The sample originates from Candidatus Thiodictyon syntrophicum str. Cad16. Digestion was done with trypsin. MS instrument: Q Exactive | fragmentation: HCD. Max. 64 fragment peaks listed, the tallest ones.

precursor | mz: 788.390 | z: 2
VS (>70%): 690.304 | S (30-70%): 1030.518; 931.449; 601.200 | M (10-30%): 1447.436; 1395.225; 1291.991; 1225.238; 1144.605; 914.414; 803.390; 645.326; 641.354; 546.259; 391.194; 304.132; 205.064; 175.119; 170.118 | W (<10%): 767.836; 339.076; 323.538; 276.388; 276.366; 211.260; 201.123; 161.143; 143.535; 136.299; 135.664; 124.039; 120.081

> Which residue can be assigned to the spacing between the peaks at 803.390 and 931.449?
The gap amounts to 128.059; the matching residue is glutamine (Q) at residue mass 128.059.

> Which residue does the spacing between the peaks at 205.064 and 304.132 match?
The step is 99.068; valine (V) has residue mass 99.068 and matches it.

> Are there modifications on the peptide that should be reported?
Yes. What should be reported: oxidation on M2.

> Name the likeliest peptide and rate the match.
GM[+15.9949]VELVQIPSDSER 0.99

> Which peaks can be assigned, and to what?
175.12 is y1+, 205.06 is b2+, 304.13 is b3+, 391.19 is y3+, 546.26 is b5+, 645.33 is b6+, 690.30 is y6+, 803.39 is y7+, 914.41 is y8-NH3+, 931.45 is y8+, 1030.52 is y9+